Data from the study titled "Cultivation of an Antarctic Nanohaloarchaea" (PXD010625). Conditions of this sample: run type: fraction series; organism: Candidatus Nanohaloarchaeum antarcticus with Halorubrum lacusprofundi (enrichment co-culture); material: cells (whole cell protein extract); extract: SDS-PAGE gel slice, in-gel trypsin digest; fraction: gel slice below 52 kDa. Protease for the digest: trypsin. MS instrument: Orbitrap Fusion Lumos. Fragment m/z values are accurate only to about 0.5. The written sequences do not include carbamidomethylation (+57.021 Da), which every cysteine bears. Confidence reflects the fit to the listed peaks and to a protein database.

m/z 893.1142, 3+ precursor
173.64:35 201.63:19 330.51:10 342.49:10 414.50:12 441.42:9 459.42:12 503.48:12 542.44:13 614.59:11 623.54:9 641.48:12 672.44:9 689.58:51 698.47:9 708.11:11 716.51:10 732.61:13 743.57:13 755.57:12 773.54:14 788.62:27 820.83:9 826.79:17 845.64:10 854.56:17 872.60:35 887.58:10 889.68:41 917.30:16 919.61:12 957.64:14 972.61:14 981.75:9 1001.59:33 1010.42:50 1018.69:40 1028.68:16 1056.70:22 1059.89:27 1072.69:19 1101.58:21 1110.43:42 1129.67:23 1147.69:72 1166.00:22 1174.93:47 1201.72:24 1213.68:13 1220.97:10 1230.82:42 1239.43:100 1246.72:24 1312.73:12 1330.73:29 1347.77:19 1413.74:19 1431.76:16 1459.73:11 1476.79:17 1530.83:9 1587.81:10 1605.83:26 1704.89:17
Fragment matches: y4+ 503.48; y6+ 689.58; y7+ 788.62; y8+ 889.68; y9+ 1018.69; y10+ 1147.69; y11+ 1246.72; y12+ 1347.77; y13+ 1476.79; y14+ 1605.83; y15+ 1704.89; y16++ 917.30; y17++ 981.75; y18++ 1010.42; y19++ 1059.89; y20++ 1110.43; y21++ 1174.93; y22++ 1239.43; y22+++ 826.79; b4+ 459.42; b8+ 845.64; b10+ 1072.69; b12+ 1330.73; b13+ 1431.76; b14+ 1530.83; y6-NH3+ 672.44; y8-NH3+ 872.60; y10-H2O+ 1129.67; y17-H2O++ 972.61; b5-H2O+ 542.44; b6-H2O+ 641.48; b7-H2O+ 698.47; b12-H2O+ 1312.73; b13-H2O+ 1413.74; b7+ or b13++ 716.51; b11+ or b22++ 1201.72; precursor-H2O+++ 887.58
Suggested sequence: TVEETVGEKVEETVEETVGEKVEK
How sure: secure
Competing matches: none in contention
Theoretical neutral mass: 2676.3229 Da
Mass error: -0.8 ppm
Intensity explained: 68%
Backbone bonds with an ion: 18 of 23
Order not fixed by the main ion series: T1-V2, G19-E20, K21-K24